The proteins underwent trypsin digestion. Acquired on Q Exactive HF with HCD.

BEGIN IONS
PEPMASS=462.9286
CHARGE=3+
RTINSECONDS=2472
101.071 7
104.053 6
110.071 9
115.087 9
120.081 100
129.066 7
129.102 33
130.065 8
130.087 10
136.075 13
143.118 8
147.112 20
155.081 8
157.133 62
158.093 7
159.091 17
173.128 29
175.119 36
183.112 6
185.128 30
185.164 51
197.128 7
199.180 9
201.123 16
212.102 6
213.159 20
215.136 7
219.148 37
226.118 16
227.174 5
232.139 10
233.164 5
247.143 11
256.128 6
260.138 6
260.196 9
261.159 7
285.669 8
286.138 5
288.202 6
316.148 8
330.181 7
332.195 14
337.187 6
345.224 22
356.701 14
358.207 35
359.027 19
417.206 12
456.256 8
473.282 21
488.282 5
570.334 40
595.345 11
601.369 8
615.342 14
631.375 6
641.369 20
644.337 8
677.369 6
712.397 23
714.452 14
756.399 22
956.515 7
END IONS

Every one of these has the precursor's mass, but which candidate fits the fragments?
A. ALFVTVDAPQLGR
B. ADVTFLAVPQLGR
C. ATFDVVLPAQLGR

(A)

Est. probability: 99%
Peak identities: immonium Q = 101.071; immonium F = 120.081; a2+ = 157.133; y1-NH3+ = 158.093; internal VT-CO = 173.128; y1+ = 175.119; internal VT-H2O = 183.112; b2+ = 185.128; internal VT = 201.123; internal FV-CO = 219.148; internal PQ = 226.118; y2+ = 232.139; internal LF-CO = 233.164; internal FV = 247.143; internal LF = 261.159; y5++ = 285.669; internal VDA = 286.138; internal TVD = 316.148; b3+ = 332.195; y3+ = 345.224; y4-NH3+ = 456.256; y4+ = 473.282; y5+ = 570.334; b6+ = 631.375; y6+ = 641.369; y7+ = 756.399; y9+ = 956.515